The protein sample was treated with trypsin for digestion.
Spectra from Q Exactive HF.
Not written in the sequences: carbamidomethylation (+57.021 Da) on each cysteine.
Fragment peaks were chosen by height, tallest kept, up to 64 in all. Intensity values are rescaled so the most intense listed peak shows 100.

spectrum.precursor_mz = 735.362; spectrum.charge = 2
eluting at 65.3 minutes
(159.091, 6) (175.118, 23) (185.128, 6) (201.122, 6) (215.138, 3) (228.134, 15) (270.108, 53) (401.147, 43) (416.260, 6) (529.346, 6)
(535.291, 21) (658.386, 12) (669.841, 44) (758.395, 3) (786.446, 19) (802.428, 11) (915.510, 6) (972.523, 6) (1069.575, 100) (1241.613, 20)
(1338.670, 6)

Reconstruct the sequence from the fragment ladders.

Precursor neutral mass is 1468.709 Da (m/z 735.362, charge state 2+).

y series | from C-terminus | start H2O + H+ (19.018):
y1 175.118: +156.100 = R
y? 416.260: +241.142 = maybe L/I + Q; order not shown
y? 529.346: +113.086 = L/I
y? 658.386: +129.040 = E
y? 786.446: +128.060 = Q
y? 972.523: +186.077 = W
y? 1069.575: +97.052 = P
y? 1241.613: +172.038 = maybe D + G; order not shown
y? 1338.670: +97.057 = P
Step from the final y ion to the whole peptide (MH+): 131.05 = M

That gives MP<172.038>PWQEL<241.142>R; these steps do not settle the rest. Any L could be I.

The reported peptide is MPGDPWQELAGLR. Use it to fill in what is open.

Gap 172.038 -> GD (172.048)
Gap 241.142 -> AGL (241.143)
Calculated mass 1468.713 Da; observed 1468.709 Da.

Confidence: near certain, 99%
Ions assigned: {"imm. W": 159.091, "y1": 175.118, "LA internal": 185.128, "PGD internal": 270.108, "b4": 401.147, "y4": 416.260, "y5": 529.346, "y9^2": 535.291, "y6": 658.386, "y12^2": 669.841, "y7": 786.446, "y8": 972.523, "y9": 1069.575, "y11": 1241.613, "y12": 1338.670}